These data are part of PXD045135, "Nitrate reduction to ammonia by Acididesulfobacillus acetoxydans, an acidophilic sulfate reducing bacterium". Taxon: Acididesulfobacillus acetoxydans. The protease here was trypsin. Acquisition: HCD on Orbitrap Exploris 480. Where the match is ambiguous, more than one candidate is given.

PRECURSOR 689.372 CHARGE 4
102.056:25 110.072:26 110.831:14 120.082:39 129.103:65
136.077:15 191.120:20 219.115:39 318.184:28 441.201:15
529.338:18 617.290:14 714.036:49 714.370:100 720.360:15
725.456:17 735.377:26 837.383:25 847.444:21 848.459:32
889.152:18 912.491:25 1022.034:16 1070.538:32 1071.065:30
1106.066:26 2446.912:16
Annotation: y14²⁺ at 847.444, y17²⁺ +GYE at 1022.034, y18²⁺ +P at 1070.538, y18³⁺ at 714.036, y19²⁺ +A at 1106.066, b2 +AF at 219.115, b3 +V at 318.184, y1-H2O at 129.103, a2 at 191.120, immonium E at 102.056, immonium F at 120.082, immonium Y at 136.077, y18³⁺ 13C at 714.370
Possible identities:
1. AFVILAPGYEASEELKKELQEYVK (good)
Theoretical neutral mass: 2753.4527 Da
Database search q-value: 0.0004
Protein match: AMP-dependent synthetase/ligase (DEACI_2845, A0A8S0WGT2)
Protein positions: 482-505
Protein's organism: Acididesulfobacillus acetoxydans
Neutral mass: 2753.459 Da